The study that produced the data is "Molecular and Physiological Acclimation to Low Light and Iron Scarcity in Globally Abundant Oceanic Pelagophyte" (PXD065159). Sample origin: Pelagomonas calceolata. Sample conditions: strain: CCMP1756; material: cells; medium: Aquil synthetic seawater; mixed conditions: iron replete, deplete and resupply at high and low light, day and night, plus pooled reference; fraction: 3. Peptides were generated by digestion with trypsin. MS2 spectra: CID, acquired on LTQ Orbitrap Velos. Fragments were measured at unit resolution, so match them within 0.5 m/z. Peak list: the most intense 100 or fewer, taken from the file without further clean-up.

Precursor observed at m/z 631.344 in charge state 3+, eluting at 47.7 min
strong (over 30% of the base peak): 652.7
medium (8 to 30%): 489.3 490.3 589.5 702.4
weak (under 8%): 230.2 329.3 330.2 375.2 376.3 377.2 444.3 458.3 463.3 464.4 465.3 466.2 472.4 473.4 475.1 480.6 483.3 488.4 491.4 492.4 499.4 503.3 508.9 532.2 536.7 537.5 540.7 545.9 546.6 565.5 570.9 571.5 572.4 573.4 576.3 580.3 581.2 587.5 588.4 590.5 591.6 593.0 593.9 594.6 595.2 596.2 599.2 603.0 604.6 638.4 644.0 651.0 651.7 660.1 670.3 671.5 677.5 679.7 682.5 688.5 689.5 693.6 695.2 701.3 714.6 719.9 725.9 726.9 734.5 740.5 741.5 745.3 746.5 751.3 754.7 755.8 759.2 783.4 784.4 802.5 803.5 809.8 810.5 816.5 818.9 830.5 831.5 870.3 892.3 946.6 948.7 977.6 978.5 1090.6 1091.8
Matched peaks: y1 = 376.3, y2 = 490.3, y3 = 589.5, y4 = 688.5, y5 = 802.5, b4 = 702.4, b5 = 830.5, b6 = 977.6, b6 2+ = 489.3, b7 2+ = 545.9, b8 2+ = 603.0, b9 2+ = 652.7, y2-NH3 = 473.4, y3-NH3 = 572.4, y1 isotope = 377.2, y2 isotope = 491.4, y3 isotope = 590.5, y4 isotope = 689.5, y5 isotope = 803.5, b5 isotope = 831.5, b6 isotope = 978.5
Proposed peptide: [TMT6plex]-EVDEQM[Oxidation]LNVVNK[TMT6plex]
Est. probability: 0.99
Intensity explained: 64%
Neutral mass: 1891.010 Da
Order not fixed by the main ion series: E1-E4